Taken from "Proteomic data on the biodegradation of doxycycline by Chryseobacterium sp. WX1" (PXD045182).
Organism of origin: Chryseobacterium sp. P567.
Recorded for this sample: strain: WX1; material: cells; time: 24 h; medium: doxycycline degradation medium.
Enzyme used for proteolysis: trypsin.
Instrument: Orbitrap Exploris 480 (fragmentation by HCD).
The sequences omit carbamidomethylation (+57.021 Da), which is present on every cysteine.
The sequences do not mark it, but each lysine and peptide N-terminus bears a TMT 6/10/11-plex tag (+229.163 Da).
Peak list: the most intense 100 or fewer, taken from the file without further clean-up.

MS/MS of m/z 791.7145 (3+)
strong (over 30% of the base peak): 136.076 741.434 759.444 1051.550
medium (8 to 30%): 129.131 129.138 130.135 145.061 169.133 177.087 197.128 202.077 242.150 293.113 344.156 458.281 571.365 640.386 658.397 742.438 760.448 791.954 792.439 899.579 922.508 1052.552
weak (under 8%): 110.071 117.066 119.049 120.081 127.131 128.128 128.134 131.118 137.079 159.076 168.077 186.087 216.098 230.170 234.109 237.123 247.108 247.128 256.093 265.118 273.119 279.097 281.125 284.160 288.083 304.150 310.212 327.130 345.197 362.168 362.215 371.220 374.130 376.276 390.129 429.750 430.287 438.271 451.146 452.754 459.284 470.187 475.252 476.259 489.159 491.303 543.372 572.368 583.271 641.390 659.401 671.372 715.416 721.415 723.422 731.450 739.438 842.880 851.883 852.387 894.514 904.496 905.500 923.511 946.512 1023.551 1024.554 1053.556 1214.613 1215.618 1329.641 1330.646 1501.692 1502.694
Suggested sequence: DLLSTYEYDGDNSPVIQGSA
Certainty: confident
Other possibilities: -
Mods: only the fixed ones
Formula: C100[13C]4H158N23[15N]O39
Calculated mass: 2372.1223 Da
Share of listed intensity explained: 83%
Cleavages seen: 15 of 19
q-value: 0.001
From protein: Elongation factor Tu (tuf, A0A0N0ZV85)
Position in protein: 156-175
Measured neutral mass: 2372.122 Da
Specificity: one end was not made by the enzyme
Identified fragments:
117.066: GS-CO internal
127.131: tag reporter
128.128: tag reporter
128.134: tag reporter
129.131: tag reporter
129.138: tag reporter
130.135: tag reporter
136.076: imm. Y
137.079: imm. Y M+1
145.061: GS internal
159.076: y2-H2O
169.133: PV-CO internal
177.087: y2
186.087: QG internal
197.128: PV internal
216.098: y3-H2O
230.170: intact tag
234.109: y3
237.123: TY-CO internal
242.150: IQ internal
247.108: TY-H2O internal
265.118: TY internal
273.119: QGS internal
279.097: YD internal
284.160: SPV internal
288.083: DGD internal
293.113: YE internal
310.212: PVI internal
344.156: y4-H2O
345.197: b1
362.168: y4
374.130: GDNS internal
430.287: a2
438.271: PVIQ internal
451.146: YDGD internal
458.281: b2
459.284: b2 M+1
475.252: y5
543.372: a3
571.365: b3
572.368: b3 M+1
640.386: b4-H2O
641.390: b4-H2O M+1
658.397: b4
659.401: b4 M+1
671.372: y7
731.450: a5
741.434: b5-H2O
742.438: b5-H2O M+1
759.444: b5
760.448: b5 M+1
894.514: a6
904.496: b6-H2O
905.500: b6-H2O M+1
922.508: b6
923.511: b6 M+1
1023.551: a7
1024.554: a7 M+1
1051.550: b7
1052.552: b7 M+1
1053.556: b7 M+2
1214.613: b8
1215.618: b8 M+1
1329.641: b9
1330.646: b9 M+1
1501.692: b11
1502.694: b11 M+1